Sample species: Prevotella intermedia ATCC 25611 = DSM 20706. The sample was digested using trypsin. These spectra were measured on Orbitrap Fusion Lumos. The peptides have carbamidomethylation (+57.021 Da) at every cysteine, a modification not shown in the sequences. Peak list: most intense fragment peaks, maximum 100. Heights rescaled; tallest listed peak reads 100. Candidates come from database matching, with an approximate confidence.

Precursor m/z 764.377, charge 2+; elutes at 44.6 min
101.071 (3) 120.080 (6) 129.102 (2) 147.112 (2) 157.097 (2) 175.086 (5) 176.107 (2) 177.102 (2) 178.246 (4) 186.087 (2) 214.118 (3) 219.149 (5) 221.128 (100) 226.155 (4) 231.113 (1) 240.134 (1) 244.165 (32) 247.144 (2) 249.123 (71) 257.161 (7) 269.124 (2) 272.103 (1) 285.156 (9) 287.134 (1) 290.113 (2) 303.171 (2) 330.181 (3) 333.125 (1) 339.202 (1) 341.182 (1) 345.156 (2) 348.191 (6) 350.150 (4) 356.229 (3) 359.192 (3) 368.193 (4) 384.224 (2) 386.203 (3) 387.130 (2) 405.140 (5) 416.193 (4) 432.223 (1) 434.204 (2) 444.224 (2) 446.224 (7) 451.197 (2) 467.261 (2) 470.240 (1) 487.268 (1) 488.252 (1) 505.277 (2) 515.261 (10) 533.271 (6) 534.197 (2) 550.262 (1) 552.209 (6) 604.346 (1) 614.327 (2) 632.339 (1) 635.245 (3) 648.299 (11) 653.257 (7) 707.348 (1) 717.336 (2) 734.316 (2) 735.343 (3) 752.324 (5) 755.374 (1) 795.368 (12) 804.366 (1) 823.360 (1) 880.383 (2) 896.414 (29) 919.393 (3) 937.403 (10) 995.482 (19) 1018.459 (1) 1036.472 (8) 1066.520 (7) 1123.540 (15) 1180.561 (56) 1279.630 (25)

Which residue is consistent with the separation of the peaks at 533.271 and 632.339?
The gap amounts to 99.068; the matching residue is valine (V) at residue mass 99.068.

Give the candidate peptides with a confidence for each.
TFVGGAVTFW[Oxidation]SDPK
Est. probability: 90%

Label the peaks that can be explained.
147.11 -> y1 | 244.17 -> y2 | 359.19 -> y3 | 446.22 -> y4 | 648.30 -> y5 | 795.37 -> y6 | 896.41 -> y7 | 995.48 -> y8 | 1066.52 -> y9 | 1123.54 -> y10 | 1180.56 -> y11 | 1279.63 -> y12 | 249.12 -> b2 | 348.19 -> b3 | 533.27 -> b6 | 632.34 -> b7 | 129.10 -> y1-H2O | 226.16 -> y2-H2O | 341.18 -> y3-H2O | 231.11 -> b2-H2O | 330.18 -> b3-H2O | 444.22 -> b5-H2O | 515.26 -> b6-H2O | 614.33 -> b7-H2O | 221.13 -> a2 | 505.28 -> a6 | 604.35 -> a7 | 755.37 -> prec-H2O(2+) | 157.10 -> VG internal | 186.09 -> GGA internal | 214.12 -> VGG internal | 219.15 -> FV-CO internal | 247.14 -> FV internal | 272.10 -> W[Oxidation]S-H2O internal | 285.16 -> VGGA internal | 290.11 -> W[Oxidation]S internal | 350.15 -> FW[Oxidation] internal | 387.13 -> W[Oxidation]SD-H2O internal | 405.14 -> W[Oxidation]SD internal | 451.20 -> TFW[Oxidation] internal | 550.26 -> VTFW[Oxidation] internal | 552.21 -> FW[Oxidation]SD internal | 120.08 -> imm(F)

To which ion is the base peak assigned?
m/z 221.128 = a2; the first 2 residues (TF), charge 1+, minus CO.

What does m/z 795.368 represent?
What appears at m/z 795.368 is y6, namely the last 6 residues (FWSDPK), charge 1+.

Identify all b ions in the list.
b2, b3, b6 and b7.

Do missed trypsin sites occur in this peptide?
Missed sites: 0.